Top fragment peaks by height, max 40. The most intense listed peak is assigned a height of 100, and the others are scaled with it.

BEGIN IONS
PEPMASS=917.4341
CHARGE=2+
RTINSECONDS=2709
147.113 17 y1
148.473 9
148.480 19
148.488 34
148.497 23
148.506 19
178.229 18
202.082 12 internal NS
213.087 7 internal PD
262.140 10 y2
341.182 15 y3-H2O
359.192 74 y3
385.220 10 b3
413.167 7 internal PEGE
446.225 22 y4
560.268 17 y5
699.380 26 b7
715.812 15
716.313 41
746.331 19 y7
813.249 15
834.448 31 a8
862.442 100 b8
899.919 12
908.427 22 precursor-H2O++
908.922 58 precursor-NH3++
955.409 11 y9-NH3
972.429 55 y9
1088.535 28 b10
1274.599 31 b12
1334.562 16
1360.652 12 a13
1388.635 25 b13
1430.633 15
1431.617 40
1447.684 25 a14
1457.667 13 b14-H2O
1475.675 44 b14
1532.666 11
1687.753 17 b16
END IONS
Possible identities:
- RVEAATAYPEGENSPDK: confident
Chemical formula: C77H120N22O30
Theoretical neutral mass: 1832.8541 Da
Intensity explained: 71%
Cleavages seen: 9 of 16
Protein: MORC family CW-type zinc finger protein 4 (Morc4, Q8BMD7)
Residues: 593-609
Measured neutral mass: 1832.854 Da

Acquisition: The sample was obtained from Mus musculus. Sample details: strain: TSGFP trophoblast stem cell line; material: trophoblast stem cells; genotype: Tbl1x-3xFlag overexpression; treatment: PD0325901; dose: 3 µM; extract: anti-FLAG co-immunoprecipitation of nuclear extract, on-bead digest; method: Orbitrap Fusion Lumos. Enzymatic digestion was performed using trypsin. Ions fragmented via HCD.